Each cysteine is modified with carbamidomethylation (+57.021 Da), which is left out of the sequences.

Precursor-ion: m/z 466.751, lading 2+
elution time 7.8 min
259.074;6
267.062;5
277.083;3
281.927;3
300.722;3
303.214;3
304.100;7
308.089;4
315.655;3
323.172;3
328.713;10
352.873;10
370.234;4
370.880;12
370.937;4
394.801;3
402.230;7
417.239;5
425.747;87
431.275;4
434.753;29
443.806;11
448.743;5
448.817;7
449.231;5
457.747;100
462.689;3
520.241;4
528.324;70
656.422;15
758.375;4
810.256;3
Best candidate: EM[+15.9949]KPQKR
P(correct): 99%
Modified residues: oxidation on M2
Chemical formula: C38H69N13O12S
Intensity explained: 58%
Bonds covered: 6 of 6
Residues the ladder does not order: none
Assignments:
303.21,y2+
431.28,y3+
528.32,y4+
656.42,y5+
328.71,y5++
402.23,y6++
277.08,b2+
315.66,b5++
758.38,b6+
370.23,y6-CH4SO++
259.07,b2-H2O+
434.75,p-CH4SO++
457.75,p-H2O++

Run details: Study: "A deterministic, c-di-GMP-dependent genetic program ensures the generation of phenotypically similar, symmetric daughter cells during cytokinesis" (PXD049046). Sample organism: Myxococcus xanthus. Digested with trypsin. Precursors were fragmented using HCD; instrument: Orbitrap Exploris 480.